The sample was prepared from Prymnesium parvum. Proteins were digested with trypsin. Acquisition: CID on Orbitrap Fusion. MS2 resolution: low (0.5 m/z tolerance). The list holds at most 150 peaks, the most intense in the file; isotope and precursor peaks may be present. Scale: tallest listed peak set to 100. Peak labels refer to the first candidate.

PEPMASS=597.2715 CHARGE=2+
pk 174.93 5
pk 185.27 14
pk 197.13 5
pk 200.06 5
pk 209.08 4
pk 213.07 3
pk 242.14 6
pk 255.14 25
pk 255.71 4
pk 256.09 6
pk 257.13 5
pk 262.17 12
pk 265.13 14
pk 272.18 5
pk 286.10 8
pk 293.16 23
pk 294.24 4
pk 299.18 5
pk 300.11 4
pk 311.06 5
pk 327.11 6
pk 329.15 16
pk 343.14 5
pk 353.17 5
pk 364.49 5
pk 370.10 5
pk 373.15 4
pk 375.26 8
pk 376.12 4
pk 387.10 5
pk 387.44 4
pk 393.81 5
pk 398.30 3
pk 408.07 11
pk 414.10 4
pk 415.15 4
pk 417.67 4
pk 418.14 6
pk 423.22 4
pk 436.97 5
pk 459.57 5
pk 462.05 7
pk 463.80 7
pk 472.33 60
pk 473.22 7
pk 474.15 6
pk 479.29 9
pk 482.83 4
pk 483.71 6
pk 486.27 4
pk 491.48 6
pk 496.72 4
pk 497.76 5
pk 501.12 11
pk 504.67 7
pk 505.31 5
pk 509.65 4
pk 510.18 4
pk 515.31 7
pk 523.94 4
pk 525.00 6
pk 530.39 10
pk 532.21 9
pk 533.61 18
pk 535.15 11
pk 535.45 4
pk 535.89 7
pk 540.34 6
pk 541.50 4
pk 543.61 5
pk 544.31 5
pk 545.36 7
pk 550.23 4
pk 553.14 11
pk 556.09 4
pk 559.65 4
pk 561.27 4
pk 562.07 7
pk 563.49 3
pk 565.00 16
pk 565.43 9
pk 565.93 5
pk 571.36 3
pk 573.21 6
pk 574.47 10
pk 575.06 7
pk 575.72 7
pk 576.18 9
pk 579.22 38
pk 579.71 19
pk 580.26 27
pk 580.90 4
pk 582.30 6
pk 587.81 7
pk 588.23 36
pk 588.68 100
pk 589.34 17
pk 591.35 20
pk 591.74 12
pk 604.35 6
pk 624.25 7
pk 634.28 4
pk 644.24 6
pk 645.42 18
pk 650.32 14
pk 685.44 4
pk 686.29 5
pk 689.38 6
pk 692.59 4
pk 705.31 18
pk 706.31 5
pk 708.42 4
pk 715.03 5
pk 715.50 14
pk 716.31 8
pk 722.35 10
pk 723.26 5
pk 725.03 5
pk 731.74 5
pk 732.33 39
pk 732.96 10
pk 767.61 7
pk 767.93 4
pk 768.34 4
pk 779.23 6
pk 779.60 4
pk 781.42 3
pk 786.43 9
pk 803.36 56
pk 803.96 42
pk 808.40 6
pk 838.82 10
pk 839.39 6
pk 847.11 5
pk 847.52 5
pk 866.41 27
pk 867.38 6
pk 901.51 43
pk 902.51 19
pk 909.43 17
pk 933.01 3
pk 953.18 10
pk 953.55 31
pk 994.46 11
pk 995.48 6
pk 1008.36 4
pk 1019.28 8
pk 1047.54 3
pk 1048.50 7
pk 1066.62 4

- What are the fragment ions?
  y3 = 375.26, y4 = 472.33, y6 = 715.50, y7 = 786.43, y8 = 901.51, b2 = 293.16, b3 = 408.07, b4 = 479.29, b6 = 722.35, b5-NH3 = 576.18, b6-NH3 = 705.31, a2 = 265.13, parent-H2O++ = 588.68, y4 13C = 473.22, b6-NH3 13C = 706.31, y6 13C = 716.31, b6 13C = 723.26, y8 13C = 902.51

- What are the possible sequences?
  YEDANEPSIR
Probability: 99%
Close rivals: none found

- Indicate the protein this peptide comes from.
  THO complex subunit 2 (AB1Y20_019144, A0AB34JRK9), residues 765 to 774.